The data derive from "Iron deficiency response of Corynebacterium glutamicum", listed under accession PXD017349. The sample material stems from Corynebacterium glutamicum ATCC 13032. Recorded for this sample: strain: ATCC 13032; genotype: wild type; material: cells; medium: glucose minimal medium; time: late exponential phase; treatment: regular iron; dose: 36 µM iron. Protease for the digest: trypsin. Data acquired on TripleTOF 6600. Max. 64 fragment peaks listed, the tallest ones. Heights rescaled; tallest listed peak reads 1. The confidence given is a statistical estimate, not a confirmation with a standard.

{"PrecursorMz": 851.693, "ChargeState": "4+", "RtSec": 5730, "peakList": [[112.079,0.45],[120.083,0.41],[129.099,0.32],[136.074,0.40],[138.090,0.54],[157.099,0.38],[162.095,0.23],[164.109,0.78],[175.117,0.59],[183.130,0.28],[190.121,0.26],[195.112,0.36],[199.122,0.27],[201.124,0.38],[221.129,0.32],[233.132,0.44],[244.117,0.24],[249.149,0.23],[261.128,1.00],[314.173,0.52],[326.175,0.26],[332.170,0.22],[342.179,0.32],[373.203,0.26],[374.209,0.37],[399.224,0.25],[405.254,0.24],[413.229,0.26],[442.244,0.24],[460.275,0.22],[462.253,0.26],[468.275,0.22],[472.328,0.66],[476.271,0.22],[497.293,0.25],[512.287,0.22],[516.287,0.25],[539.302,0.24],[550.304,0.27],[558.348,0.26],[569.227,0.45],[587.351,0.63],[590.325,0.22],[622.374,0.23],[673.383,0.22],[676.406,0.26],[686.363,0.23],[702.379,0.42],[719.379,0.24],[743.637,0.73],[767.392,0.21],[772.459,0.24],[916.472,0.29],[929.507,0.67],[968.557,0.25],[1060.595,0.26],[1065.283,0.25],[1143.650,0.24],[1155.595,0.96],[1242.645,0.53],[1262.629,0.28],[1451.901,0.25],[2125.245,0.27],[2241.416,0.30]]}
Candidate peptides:
#1 MKQQGQSGAFTVLEVAPYLLSPENLDDLIAR - 0.60
#2 another sequence or form - 0.40
Fragment assignments:
| m/z | ion |
|---|---|
| 1155.60 | y10 |
| 929.51 | y8 |
| 472.33 | y4 |
| 587.35 | y5 |
| 175.12 | y1 |
| 1242.65 | y11 |
| 702.38 | y6 |
| 120.08 | F immonium |
| 136.07 | Y immonium |
| 374.21 | internal-PYL |
| 399.22 | y7-H2O^2 |
| 442.24 | internal-KQQG |